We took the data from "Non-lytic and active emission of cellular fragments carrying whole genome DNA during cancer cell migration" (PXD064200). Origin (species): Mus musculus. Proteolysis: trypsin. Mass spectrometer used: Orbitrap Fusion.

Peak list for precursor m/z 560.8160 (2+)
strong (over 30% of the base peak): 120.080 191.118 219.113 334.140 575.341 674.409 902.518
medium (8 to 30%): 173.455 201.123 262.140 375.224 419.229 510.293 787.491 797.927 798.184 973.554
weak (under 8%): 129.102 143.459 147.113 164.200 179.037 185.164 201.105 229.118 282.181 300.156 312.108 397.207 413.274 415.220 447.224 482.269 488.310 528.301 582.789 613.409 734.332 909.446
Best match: FADIVSILDK (0.99)
Modifications: none; Molecular formula: C52H85N11O16; Monoisotopic mass: 1119.6176 Da; Error: -0.1 ppm; Matched intensity: 85%; Cleavages seen: 9 of 9; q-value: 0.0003; Order taken from the database: none
Explained peaks:
* 120.08 = immonium F
* 129.10 = y1-H2O
* 147.11 = y1
* 191.12 = a2
* 201.12 = int SI
* 219.11 = b2
* 229.12 = int DI
* 262.14 = y2
* 300.16 = int ADI
* 334.14 = b3
* 375.22 = y3
* 413.27 = int IVSI
* 415.22 = int DIVS
* 419.23 = a4
* 447.22 = b4
* 488.31 = y4
* 575.34 = y5
* 674.41 = y6
* 787.49 = y7
* 902.52 = y8
* 973.55 = y9